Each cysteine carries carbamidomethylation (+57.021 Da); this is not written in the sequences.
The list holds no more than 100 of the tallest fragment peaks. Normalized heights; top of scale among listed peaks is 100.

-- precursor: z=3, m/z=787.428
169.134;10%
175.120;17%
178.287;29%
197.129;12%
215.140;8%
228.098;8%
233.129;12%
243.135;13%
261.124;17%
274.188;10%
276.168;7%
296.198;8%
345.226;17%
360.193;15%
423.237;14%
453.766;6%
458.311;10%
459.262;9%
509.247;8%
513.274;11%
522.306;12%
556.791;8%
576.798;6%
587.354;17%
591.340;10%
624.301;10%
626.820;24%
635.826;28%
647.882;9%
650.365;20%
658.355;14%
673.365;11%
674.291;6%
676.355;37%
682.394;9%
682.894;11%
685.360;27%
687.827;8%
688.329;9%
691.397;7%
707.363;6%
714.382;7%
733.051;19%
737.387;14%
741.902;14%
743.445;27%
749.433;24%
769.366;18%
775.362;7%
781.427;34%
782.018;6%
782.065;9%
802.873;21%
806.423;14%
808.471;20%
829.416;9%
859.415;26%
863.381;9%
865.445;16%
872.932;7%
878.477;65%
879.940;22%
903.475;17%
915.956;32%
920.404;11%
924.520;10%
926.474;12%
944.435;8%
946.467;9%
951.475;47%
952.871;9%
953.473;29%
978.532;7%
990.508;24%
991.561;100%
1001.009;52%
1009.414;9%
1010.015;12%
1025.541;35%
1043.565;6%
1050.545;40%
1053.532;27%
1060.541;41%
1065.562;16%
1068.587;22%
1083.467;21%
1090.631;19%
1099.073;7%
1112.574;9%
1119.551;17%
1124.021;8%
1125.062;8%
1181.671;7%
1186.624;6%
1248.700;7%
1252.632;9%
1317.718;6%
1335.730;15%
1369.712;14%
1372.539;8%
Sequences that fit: no confident match
Observed mass: 2359.262 Da

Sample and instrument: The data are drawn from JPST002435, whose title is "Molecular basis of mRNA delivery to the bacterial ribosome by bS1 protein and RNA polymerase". In terms of species, the sample is from Escherichia coli. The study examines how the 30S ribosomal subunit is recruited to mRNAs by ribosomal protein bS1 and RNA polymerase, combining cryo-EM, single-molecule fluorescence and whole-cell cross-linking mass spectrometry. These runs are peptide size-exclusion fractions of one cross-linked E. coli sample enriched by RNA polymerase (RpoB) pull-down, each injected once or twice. Sample conditions: fraction: peptide SEC fraction 8. Proteins were cut into peptides with trypsin. MS instrument: Orbitrap Fusion Lumos | fragmentation: HCD.